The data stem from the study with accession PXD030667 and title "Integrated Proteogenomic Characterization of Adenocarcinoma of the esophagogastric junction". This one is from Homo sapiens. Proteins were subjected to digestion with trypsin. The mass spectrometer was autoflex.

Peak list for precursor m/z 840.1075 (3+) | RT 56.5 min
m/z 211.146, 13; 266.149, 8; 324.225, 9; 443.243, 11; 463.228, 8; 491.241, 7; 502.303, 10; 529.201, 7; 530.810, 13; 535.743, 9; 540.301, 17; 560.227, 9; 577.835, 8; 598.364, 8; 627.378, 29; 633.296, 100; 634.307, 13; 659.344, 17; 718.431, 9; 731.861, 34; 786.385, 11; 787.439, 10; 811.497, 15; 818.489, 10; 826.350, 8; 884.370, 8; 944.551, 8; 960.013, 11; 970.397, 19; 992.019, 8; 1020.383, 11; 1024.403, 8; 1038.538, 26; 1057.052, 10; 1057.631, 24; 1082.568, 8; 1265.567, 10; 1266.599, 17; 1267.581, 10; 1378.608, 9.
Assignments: {"463.228": "y5", "659.344": "y7", "826.350": "y8", "970.397": "y10", "1265.567": "y13", "633.296": "y13++", "1038.538": "y21++", "443.243": "b4", "540.301": "b5", "944.551": "b9", "1057.631": "b10", "324.225": "internal PLL", "502.303": "internal PPPPL"}
Peptide: LELSPPPPLLPVPVVSGS(ph)PVGSSGR
ID confidence: 0.85
Could also be: something else (0.15)
Monoisotopic mass: 2517.3244 Da
Bond coverage: 9 of 24
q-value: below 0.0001
Protein: Isoform 2 of Solute carrier family 35 member B1 (SLC35B1, P78383-2)
Position in protein: 12-36
Measured neutral mass: 2517.301 Da